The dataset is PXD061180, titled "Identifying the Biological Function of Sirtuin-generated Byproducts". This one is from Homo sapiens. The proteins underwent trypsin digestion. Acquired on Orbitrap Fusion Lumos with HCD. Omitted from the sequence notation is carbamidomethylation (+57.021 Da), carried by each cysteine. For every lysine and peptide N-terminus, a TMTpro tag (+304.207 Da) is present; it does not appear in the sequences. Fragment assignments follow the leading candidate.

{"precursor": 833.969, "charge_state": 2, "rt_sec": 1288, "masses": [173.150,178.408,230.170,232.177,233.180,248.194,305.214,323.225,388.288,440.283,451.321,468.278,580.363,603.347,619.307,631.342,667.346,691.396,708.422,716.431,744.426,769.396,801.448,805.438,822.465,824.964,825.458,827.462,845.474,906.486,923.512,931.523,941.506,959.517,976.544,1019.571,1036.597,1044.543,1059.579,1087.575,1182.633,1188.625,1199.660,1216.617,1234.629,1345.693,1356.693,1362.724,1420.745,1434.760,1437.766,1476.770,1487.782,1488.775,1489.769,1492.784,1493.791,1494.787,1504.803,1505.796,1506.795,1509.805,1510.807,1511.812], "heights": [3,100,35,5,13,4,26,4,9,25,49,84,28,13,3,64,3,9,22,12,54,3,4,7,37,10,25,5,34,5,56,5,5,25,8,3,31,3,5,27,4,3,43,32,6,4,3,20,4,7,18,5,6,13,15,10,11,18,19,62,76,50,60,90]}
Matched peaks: y(1) at 451.321, y(2) at 580.363, y(3) at 708.422, y(4) at 822.465, y(5) at 923.512, y(6) at 1036.597, y(7) at 1199.660, b(1) at 468.278, b(2) at 631.342, b(3) at 744.426, b(4) at 845.474, b(5) at 959.517, b(6) at 1087.575, b(7) at 1216.617, y(3)-NH3 at 691.396, y(4)-NH3 at 805.438, y(5)-NH3 at 906.486, y(6)-NH3 at 1019.571, y(7)-NH3 at 1182.633, b(4)-H2O at 827.462, b(5)-H2O at 941.506, a(1) at 440.283, a(2) at 603.347, a(3) at 716.431, a(5) at 931.523, a(6) at 1059.579, a(7) at 1188.625, parent-H2O(2+) at 824.964, parent-NH3(2+) at 825.458, tag ion at 305.214
Best hit: YYLTNQEK (very high)
Modified residues: only the fixed ones
Theoretical neutral mass: 1665.9223 Da
Bond coverage: 7 of 7
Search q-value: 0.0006
From protein: Phosphatidylinositol 3-kinase catalytic subunit type 3 (PIK3C3, Q8NEB9)
Protein's organism: Homo sapiens